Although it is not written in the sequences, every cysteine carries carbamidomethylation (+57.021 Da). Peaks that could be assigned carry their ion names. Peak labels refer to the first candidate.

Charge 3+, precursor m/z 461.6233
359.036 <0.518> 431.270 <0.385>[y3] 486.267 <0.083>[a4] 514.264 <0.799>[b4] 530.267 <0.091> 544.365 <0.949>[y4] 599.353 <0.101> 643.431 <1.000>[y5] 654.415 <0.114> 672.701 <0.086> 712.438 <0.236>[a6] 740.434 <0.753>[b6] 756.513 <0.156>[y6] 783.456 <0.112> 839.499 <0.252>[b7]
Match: IRDEILVIQRK
Match probability: 99%
Modifications: none
Formula: C61H111N19O17
Calculated mass: 1381.8405 Da
Share of listed intensity explained: 82%
Bond coverage: 5 of 10
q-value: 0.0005
Observed mass: 1381.848 Da

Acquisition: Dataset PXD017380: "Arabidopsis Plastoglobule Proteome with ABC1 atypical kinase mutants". Sampled organism(s): Arabidopsis thaliana. Recorded for this sample: strain: Col-0; time: 2.5 weeks growth; medium: soil, 16 hour photoperiod. enzyme=trypsin. Acquisition was done on Q Exactive.